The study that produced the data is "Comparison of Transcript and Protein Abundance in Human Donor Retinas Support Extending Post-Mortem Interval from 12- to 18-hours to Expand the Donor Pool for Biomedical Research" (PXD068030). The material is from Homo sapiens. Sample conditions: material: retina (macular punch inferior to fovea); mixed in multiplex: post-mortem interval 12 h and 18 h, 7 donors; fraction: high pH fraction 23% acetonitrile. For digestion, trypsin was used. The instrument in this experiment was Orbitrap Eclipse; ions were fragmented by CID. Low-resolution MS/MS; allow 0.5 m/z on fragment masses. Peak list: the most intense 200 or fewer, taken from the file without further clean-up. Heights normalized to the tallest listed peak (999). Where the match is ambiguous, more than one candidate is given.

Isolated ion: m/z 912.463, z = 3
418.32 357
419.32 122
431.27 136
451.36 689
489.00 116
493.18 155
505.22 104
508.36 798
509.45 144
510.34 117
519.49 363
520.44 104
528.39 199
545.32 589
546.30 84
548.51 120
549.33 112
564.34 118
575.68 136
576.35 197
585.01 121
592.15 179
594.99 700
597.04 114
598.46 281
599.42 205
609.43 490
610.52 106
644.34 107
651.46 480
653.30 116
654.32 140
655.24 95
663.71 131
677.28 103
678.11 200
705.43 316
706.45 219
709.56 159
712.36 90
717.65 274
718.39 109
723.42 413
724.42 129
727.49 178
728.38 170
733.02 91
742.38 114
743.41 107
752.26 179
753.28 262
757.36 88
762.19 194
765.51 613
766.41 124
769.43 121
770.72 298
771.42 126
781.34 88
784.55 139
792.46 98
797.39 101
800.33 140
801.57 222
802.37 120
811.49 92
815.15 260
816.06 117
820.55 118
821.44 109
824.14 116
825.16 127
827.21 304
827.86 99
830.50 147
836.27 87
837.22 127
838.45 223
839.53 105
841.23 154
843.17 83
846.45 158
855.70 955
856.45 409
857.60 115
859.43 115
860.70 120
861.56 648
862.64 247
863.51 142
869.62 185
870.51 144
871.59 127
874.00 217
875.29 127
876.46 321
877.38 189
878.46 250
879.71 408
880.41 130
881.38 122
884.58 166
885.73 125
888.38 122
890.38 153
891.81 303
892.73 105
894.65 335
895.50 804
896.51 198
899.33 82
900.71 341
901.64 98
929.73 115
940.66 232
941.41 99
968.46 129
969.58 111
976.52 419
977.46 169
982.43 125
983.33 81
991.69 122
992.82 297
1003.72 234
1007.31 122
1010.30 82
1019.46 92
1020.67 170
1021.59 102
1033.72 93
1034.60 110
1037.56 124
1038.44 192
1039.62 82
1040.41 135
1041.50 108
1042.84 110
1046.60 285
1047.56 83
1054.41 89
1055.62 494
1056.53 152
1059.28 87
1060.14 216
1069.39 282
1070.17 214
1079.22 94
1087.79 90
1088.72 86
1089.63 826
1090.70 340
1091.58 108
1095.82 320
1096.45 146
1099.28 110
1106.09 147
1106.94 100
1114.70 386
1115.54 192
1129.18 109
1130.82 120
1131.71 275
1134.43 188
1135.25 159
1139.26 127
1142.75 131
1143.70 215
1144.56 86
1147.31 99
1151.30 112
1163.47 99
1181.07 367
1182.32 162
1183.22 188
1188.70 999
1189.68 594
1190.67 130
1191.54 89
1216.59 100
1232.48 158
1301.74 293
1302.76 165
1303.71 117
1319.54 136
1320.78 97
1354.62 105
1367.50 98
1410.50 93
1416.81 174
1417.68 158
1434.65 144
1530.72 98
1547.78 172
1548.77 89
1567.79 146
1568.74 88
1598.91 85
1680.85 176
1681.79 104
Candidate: [TMTpro]-ISAEGVDIVLDC[Trioxidation]LC[Carbamidomethyl]GDNTGK[TMTpro]
Estimated confidence: fairly high, 90%
Modified residues: a TMTpro tag on the N-terminus, trioxidation on C12, carbamidomethylation on C14 and a TMTpro tag on K20; Explained intensity: 34%; Protein: Synaptic vesicle membrane protein VAT-1 homolog-like (VAT1L, Q9HCJ6); Protein's organism: Homo sapiens; Measured neutral mass: 2734.367 Da; Residues whose order the peaks leave open: S2-A3, G5-V6
Interpreted peaks:
mz,ion
418.32,b1
419.32,b1 M+1
451.36,y1
508.36,y2
509.45,y2 M+1
576.35,b3
609.43,y3
610.52,y3 M+1
651.46,b10 2+
705.43,b4
723.42,y4
724.42,y4 M+1
784.55,b12 2+
824.14,y12 2+
838.45,y5
839.53,y5 M+1
861.56,b6
862.64,b6 M+1
880.41,y13 2+
895.50,y6
896.51,y6 M+1
976.52,b7
977.46,b7 M+1
1037.56,y7-H2O
1055.62,y7
1056.53,y7 M+1
1089.63,b8
1090.70,b8 M+1
1114.70,b18 2+
1188.70,b9
1189.68,b9 M+1
1301.74,b10
1302.76,b10 M+1
1319.54,y9
1416.81,b11
1417.68,b11 M+1
1434.65,y10
1547.78,y11
1548.77,y11 M+1
1567.79,b12
1568.74,b12 M+1
1680.85,b13
1681.79,b13 M+1